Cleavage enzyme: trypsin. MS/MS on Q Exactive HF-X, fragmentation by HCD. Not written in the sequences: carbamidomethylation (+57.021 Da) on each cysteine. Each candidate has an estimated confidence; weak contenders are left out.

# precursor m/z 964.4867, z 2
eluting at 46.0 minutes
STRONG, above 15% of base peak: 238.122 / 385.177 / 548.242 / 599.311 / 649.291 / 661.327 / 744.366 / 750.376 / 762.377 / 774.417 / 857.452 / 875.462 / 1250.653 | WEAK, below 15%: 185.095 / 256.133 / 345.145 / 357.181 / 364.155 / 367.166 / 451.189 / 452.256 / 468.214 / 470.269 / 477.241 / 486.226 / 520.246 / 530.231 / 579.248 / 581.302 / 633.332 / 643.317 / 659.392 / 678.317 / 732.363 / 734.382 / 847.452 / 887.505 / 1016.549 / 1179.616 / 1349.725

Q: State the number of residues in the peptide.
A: The peptide is 16 residues long.

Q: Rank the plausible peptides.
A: AYSEQVAYEIDQEVRK
Match confidence: 0.99

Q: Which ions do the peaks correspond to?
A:
y10	1250.653
y6	774.417
y9	1179.616
y9-H2O 2+	581.302
y8	1016.549
y11	1349.725
y5	659.392
y7	887.505
b4	451.189
b6	678.317
b5	579.248

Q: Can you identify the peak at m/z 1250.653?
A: The m/z 1250.653 peak is y10, meaning the last 10 residues (AYEIDQEVRK), charge 1+.

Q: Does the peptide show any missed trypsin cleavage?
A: 1 (after R15).